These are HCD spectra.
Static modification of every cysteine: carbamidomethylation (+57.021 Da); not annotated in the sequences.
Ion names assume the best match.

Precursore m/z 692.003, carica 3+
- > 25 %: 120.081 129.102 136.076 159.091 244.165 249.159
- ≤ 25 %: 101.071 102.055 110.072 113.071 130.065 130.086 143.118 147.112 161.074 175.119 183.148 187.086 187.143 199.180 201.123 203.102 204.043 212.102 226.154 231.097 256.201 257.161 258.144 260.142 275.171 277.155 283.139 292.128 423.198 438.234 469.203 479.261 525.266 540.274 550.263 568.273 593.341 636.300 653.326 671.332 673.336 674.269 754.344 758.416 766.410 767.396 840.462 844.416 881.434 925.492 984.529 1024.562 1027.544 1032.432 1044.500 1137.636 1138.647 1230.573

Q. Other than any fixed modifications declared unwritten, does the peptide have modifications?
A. Modifications to report: none.

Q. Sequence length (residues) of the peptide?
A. 17 residues in total.

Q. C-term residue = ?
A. Lysine, symbol K.

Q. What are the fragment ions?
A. 147.112 (y1 +K), 275.171 (y2 +Q), 438.234 (y3 +Y), 525.266 (y4 +S), 653.326 (y5 +Q), 766.410 (y6 +I), 881.434 (y7 +D), 1044.500 (y8 +Y), 1230.573 (y9 +W), 277.155 (b2 +YL), 844.416 (b8), 129.102 (y1-H2O), 130.086 (y1-NH3), 257.161 (y2-H2O), 258.144 (y2-NH3), 636.300 (y5-NH3), 249.159 (a2), 283.139 (int. PGQ), 292.128 (int. YQ), 469.203 (int. PGQGE), 568.273 (int. PGQGEV), 101.071 (Imm-Q), 102.055 (Imm-E), 136.076 (Imm-Y), 159.091 (Imm-W)

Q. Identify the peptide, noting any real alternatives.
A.
1. YLPGQGEVWYDIQSYQK (prob. 99%)